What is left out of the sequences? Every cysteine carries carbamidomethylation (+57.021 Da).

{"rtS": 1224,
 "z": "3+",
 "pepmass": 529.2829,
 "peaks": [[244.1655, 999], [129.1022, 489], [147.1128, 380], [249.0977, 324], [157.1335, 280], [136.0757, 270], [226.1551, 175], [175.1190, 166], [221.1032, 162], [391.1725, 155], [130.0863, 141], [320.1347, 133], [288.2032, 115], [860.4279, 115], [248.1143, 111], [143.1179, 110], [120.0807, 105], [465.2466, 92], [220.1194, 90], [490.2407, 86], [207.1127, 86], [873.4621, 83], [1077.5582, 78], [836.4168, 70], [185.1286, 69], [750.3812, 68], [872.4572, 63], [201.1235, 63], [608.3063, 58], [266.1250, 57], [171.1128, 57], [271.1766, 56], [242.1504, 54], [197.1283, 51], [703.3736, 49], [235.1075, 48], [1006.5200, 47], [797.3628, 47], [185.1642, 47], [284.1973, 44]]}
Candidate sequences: {"QHAAVLEEHVLDPK": "weak"}
Fragment annotation:
- y1+, 147.1128
- y2+, 244.1655
- b2+, 266.1250
- y1-H2O+, 129.1022
- y1-NH3+, 130.0863
- y2-H2O+, 226.1551
- b2-H2O+, 248.1143
- b2-NH3+, 249.0977
- b3-NH3+, 320.1347
- b4-NH3+, 391.1725
- b5-NH3+, 490.2407
- b8-H2O+, 860.4279
- AV-CO internal, 143.1179
- AV internal, 171.1128
- AAV internal, 242.1504
- AVL internal, 284.1973
- HVLD internal, 465.2466

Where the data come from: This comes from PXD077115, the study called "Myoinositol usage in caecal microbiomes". The sample was sourced from Gallus gallus. Sample conditions: material: enrichment culture cell pellet from caecal digesta; treatment: 13C-labelled myo-inositol, 1 mM; dose: 1 mM; time: 8 hour incubation; medium: anaerobic minimal medium, 39 °C. Digestion: trypsin. MS instrument: Q Exactive HF | fragmentation: HCD.